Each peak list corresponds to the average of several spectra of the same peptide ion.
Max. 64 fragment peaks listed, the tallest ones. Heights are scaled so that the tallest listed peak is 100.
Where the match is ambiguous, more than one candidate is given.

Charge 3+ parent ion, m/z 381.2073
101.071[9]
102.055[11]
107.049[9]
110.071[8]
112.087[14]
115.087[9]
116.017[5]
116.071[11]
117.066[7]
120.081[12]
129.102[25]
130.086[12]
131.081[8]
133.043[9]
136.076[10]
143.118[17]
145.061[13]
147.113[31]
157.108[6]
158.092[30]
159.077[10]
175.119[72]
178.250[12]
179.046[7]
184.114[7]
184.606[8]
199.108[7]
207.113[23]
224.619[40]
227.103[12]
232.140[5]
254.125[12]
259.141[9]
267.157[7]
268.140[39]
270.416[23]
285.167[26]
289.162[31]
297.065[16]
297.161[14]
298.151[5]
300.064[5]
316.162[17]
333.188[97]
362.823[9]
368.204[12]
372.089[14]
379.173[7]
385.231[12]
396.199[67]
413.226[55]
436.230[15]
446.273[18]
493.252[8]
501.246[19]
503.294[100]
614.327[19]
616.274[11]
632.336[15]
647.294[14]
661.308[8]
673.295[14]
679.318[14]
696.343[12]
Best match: QRQPEGLGTR, high
Modified residues: none
Molecular formula: C46H80N18O16
Calculated mass: 1140.6000 Da
Explained intensity: 58%
From protein: Desmoglein-4 (DSG4, Q86SJ6)
Protein positions: 657-666
Protein's organism: Homo sapiens
Residues whose order the peaks leave open: Q1-R2, G8-T9
Fragment matches: 175.119 = y1; 333.188 = y3; 446.273 = y4; 503.294 = y5; 632.336 = y6; 285.167 = b2; 413.226 = b3; 696.343 = b6; 157.108 = y1-H2O; 158.092 = y1-NH3; 259.141 = y2-NH3; 316.162 = y3-NH3; 614.327 = y6-H2O; 267.157 = b2-H2O; 268.140 = b2-NH3; 396.199 = b3-NH3; 493.252 = b4-NH3; 679.318 = b6-NH3; 101.071 = a1; 385.231 = a3; 131.081 = internal GT-CO; 159.077 = internal GT; 199.108 = internal PE-CO; 227.103 = internal PE; 102.055 = Imm-E; 112.087 = Imm-R-NH3

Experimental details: The sample under study is from Homo sapiens. The method of fragmentation was HCD.